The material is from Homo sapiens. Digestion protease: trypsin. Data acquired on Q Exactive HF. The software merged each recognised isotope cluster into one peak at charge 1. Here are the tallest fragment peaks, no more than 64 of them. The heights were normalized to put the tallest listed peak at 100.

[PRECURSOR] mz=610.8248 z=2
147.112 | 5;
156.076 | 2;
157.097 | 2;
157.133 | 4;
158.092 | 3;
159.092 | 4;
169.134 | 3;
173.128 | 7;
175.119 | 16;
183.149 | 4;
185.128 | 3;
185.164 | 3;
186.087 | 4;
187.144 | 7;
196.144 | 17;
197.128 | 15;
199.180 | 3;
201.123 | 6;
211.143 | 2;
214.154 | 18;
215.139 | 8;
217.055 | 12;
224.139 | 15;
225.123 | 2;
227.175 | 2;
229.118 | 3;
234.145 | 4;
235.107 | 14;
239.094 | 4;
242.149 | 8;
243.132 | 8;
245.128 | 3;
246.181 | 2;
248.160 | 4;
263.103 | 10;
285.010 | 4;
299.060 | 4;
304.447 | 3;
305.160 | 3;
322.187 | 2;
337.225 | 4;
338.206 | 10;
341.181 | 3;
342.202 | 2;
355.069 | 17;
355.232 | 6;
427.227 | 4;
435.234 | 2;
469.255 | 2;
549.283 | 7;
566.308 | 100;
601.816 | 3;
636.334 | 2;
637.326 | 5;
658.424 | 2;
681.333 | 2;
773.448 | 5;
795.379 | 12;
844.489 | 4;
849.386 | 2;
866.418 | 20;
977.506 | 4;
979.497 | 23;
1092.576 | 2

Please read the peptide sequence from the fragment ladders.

With m/z 610.8248 and charge 2+, the precursor has a neutral mass of 1219.635 Da.

The y series goes from the C-terminus, and its starting value is water plus a proton (19.018):
y1 175.119: +156.101 = R
y2 322.187: +147.068 = F
y3 469.255: +147.068 = F
y4 566.308: +97.053 = P
y5 681.333: +115.025 = D
y6 795.379: +114.046 = N
y7 866.418: +71.039 = A
y8 979.497: +113.079 = L/I
y9 1092.576: +113.079 = L/I
From the end of the y ladder to the whole peptide (MH+): 128.07 = Q

b ions read from the N-terminal end; the starting point is a proton (1.007):
b2 242.149: +241.142 = a gap (could be L/I + Q, in either order)
b3 355.232: +113.083 = L/I

The peptide that matches is QLLANDPFFR, with a calculated mass of 1219.635 Da. Note that the steps do not separate L from I.

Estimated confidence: 99%
Fragment annotation: 566.31 -> y4, 979.50 -> y8, 866.42 -> y7, 214.15 -> a2, 175.12 -> y1, 224.14 -> b2-H2O, 795.38 -> y6, 338.21 -> b3-NH3, 242.15 -> b2, 549.28 -> y4-NH3, 355.23 -> b3, 637.33 -> b6-H2O, 157.13 -> int. LA-CO, 337.23 -> b3-H2O, 186.09 -> int. AN, 305.16 -> y2-NH3, 245.13 -> int. PF, 158.09 -> y1-NH3, 185.13 -> int. LA, 199.18 -> int. LL-CO, 601.82 -> parent-H2O++, 849.39 -> y7-NH3, 227.18 -> int. LL, 322.19 -> y2, 1092.58 -> y9, 469.26 -> y3, 681.33 -> y5, 225.12 -> b2-NH3